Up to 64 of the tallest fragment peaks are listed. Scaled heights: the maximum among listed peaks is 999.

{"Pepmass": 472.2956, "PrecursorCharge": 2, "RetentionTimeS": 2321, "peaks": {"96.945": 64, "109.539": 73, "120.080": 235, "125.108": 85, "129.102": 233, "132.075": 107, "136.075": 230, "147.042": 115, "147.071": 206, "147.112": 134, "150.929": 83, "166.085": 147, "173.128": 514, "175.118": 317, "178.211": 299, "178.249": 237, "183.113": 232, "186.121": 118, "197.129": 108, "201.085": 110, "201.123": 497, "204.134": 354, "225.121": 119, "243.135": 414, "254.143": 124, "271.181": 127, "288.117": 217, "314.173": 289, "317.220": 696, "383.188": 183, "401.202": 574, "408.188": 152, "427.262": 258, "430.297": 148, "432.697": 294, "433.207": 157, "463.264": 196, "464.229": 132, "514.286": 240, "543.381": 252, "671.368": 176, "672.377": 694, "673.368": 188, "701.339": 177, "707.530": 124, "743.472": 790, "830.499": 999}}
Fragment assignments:
ion	m/z
y1	147.112
y2	204.134
y3	317.220
y4	430.297
y5	543.381
y7	743.472
y8	830.499
b2	201.123
b4	401.202
b5	514.286
y1-H2O	129.102
y2-H2O	186.121
b2-H2O	183.113
b4-H2O	383.188
a2	173.128
int. AE	201.085
int. EL-H2O	225.121
int. EL	243.135
int. SAE	288.117
int. AEL	314.173
Peptide: LSAELILGK
Est. probability: 99%
Modified residues: none
Explained intensity: 58%
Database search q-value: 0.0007
From protein: Uncharacterized protein (I4F81_000181, A0ACC3BI44)
Position in protein: 91-99
Precursor neutral mass: 942.577 Da
Residues the ladder does not order: A3-E4

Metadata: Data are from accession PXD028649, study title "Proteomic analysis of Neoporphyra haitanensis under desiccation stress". Organism of origin: Pyropia haitanensis. Freeze-dried thalli lysed in SDT buffer, acetone-precipitated, trypsin-digested, desalted; peptides fractionated and analysed by nano-LC (Easy-nLC 1200, PepMap C18) MS/MS on an Orbitrap Fusion Lumos; label-free quantification. Sample conditions: material: thalli; treatment: desiccation to 5% relative water content. The enzyme used for digestion was trypsin. Measured on Orbitrap Fusion Lumos (HCD).